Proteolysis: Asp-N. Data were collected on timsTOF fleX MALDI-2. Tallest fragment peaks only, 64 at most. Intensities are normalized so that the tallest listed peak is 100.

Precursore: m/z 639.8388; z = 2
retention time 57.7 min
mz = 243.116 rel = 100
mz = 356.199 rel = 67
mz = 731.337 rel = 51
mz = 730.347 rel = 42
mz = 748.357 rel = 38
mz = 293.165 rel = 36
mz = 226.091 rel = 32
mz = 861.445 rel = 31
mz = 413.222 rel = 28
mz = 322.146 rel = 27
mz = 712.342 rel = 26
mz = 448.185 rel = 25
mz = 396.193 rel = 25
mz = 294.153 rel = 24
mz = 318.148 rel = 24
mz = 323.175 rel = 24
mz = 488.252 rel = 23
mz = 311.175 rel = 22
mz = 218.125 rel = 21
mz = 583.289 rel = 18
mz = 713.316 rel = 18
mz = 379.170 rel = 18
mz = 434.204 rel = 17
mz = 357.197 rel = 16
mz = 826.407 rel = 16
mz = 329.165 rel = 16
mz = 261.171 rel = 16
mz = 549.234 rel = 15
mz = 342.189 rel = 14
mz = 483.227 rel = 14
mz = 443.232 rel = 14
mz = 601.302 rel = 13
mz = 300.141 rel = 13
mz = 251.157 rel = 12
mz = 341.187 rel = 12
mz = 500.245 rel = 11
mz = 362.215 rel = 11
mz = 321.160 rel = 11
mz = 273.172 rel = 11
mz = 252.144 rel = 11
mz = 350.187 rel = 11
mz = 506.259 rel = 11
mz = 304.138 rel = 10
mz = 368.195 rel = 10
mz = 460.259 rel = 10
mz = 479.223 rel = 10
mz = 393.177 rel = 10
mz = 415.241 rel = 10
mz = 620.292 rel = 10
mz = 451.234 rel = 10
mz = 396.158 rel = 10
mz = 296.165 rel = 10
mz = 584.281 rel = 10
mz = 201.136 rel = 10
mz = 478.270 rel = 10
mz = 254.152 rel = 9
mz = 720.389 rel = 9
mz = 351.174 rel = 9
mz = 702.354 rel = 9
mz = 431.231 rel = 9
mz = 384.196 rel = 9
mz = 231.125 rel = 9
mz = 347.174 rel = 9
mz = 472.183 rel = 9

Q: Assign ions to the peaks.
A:
  356.199 b3 +NQL
  413.222 b4 +G
  500.245 b5 +S
  601.302 b6 +T
  748.357 b7 +F
  861.445 b8 +I
  396.193 b4-NH3
  483.227 b5-NH3
  583.289 b6-H2O
  584.281 b6-NH3
  730.347 b7-H2O
  731.337 b7-NH3
  393.177 internal GSTF

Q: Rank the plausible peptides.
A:
#1 NQLGSTFIVTAGA (99%)

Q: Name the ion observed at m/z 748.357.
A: That's b7 at m/z 748.357, in other words the first 7 residues (NQLGSTF), charge 1+.